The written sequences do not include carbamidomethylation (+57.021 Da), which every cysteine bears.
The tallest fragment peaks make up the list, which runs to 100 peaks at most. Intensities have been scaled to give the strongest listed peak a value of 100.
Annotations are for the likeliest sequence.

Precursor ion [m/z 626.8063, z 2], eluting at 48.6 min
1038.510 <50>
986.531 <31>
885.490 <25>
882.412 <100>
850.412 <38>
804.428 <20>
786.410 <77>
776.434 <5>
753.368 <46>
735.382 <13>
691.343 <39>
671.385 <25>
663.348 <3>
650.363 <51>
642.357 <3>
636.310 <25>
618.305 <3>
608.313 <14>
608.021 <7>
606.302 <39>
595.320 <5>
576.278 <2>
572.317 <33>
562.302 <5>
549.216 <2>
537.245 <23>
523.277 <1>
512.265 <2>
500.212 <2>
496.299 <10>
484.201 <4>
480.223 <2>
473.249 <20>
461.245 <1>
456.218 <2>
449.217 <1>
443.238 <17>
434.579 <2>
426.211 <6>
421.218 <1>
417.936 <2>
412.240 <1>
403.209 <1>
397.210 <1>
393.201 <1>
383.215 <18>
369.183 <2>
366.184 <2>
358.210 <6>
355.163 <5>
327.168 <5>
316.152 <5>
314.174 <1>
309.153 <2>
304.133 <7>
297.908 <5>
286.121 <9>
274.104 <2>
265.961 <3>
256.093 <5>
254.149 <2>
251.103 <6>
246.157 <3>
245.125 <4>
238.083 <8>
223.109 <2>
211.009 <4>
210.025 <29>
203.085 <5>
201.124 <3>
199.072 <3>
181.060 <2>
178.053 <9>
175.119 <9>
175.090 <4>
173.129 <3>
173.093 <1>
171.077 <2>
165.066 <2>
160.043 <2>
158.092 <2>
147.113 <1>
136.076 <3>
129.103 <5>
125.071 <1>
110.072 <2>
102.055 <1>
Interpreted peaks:
175.119  y1
480.223  y4
537.245  y5
636.310  y6
735.382  y7
850.412  y8
203.085  b2
304.133  b3
158.092  y1-17
473.249  y5-64
572.317  y6-64
618.305  y6-18
671.385  y7-64
786.410  y8-64
986.531  y10-64
286.121  b3-18
175.090  a2
Peptide call: MATVDVVGSAM(ox)R (90%)
PTMs: oxidation on M11 | Molecular formula: C50H89N15O18S2 | Calculated monoisotopic mass: 1251.5951 Da | Precursor mass error: +2.3 ppm | Backbone bonds with an ion: 8 of 11 | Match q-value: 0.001 | Protein match: SAM domain-containing protein (CHLRE_10g419950v5, A0A2K3D937) | Position in protein: 391-402 | Order taken from the database: M1-A2, S9-M11

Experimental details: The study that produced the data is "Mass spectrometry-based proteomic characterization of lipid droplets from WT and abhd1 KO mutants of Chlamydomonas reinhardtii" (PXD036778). Sample: Chlamydomonas reinhardtii. Recorded for this sample: material: isolated lipid droplets; treatment: nitrogen starvation; genotype: wild type. For digestion, trypsin was used. The instrument was Q Exactive HF.